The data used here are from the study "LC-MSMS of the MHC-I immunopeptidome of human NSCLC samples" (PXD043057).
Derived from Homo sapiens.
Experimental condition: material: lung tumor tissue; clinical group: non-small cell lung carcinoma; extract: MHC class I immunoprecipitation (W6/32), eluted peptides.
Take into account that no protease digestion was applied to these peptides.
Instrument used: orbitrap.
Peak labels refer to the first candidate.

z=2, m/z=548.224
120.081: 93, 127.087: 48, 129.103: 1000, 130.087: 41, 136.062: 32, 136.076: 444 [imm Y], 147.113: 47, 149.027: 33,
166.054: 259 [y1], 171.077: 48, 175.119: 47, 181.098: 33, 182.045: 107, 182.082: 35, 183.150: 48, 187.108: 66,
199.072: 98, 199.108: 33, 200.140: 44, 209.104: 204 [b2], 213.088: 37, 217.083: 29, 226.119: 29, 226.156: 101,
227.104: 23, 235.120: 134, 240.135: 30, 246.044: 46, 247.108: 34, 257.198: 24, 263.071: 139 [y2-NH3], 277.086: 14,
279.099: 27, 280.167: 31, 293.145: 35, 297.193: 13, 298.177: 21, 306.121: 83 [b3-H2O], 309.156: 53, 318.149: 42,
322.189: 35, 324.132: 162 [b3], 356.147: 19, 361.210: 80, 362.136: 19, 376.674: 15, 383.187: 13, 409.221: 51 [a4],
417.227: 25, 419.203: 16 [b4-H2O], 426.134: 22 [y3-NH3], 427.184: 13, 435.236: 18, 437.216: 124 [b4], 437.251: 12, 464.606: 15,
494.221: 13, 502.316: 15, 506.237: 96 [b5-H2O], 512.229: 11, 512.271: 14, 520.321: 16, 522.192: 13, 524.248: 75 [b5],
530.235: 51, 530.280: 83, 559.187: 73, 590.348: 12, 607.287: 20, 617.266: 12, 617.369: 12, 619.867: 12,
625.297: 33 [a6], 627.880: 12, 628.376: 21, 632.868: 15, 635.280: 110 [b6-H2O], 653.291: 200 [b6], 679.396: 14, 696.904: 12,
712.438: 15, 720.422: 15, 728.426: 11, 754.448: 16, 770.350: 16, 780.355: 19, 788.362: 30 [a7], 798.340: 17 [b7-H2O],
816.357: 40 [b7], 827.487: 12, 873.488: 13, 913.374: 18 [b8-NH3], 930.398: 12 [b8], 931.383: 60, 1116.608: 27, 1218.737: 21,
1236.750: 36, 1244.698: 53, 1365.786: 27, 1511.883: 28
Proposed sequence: HADLSEYNM[Oxidation], 0.99
Modified residues: oxidation on M9 | Intensity explained: 37% | Bonds covered: 7 of 8 | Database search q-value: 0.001